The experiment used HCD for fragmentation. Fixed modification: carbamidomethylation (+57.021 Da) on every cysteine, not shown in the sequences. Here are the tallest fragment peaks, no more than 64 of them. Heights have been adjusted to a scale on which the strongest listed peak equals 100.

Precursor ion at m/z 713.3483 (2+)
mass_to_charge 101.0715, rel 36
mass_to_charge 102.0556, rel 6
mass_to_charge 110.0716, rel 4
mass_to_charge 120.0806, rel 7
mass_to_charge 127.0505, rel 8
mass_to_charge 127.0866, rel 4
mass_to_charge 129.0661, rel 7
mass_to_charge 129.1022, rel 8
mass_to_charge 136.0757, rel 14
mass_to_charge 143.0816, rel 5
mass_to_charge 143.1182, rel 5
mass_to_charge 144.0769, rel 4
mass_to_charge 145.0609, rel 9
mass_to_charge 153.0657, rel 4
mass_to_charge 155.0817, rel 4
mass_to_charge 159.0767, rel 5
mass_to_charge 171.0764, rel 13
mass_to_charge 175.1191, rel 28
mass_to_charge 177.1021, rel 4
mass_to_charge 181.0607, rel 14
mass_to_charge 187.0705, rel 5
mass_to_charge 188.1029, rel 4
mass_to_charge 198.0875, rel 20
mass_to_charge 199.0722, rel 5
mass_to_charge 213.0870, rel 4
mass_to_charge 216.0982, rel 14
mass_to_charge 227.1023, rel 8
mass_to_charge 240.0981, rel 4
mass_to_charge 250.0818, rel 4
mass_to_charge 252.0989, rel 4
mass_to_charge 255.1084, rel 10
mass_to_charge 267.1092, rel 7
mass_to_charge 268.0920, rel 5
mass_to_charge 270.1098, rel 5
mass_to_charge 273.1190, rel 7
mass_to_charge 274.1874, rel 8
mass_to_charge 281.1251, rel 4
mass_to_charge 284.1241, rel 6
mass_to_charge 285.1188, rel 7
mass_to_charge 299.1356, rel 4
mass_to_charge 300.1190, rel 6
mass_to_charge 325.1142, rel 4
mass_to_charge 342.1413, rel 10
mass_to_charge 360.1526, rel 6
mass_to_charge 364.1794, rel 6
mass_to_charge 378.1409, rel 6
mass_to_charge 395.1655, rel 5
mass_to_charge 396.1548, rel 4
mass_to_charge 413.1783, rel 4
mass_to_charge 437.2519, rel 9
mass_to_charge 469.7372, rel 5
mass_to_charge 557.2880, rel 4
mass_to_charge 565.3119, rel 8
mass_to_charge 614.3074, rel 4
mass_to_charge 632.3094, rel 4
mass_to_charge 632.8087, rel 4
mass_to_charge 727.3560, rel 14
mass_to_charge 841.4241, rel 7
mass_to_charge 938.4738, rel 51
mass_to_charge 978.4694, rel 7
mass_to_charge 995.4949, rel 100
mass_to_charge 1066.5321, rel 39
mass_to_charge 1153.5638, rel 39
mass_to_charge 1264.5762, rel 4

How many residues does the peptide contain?
13 residues.

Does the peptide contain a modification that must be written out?
No modifications to list.

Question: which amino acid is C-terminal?
Residue: arginine (R).

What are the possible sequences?
GSQSAGPEFQYVR
Match confidence: 0.99

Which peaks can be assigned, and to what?
Imm-Q 101.0715, Imm-E 102.0556, Imm-F 120.0806, b2-H2O 127.0505, int GP-CO 127.0866, int AG 129.0661, Imm-Y 136.0757, b2 145.0609, int GP 155.0817, int SA 159.0767, y1 175.1191, int SQ-CO 188.1029, int SQ-H2O 198.0875, int SQ 216.0982, int PE 227.1023, b3-H2O 255.1084, b3 273.1190, y2 274.1874, int GPE 284.1241, b4-H2O 342.1413, b4 360.1526, b5-H2O 413.1783, y3 437.2519, y7^2 469.7372, y4 565.3119, y11-H2O^2 632.3094, y11-H2O^2 isotope 632.8087, y6 841.4241, y7 938.4738, y8-NH3 978.4694, y8 995.4949, y9 1066.5321, y10 1153.5638

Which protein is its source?
Collagen alpha-3(VI) chain (COL6A3, P12111), residues 1240 to 1252.

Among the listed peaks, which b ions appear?
b2, b3 and b4.

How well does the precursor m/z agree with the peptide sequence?
The calculated value is m/z 713.3415, and the resulting error is +9.5 ppm.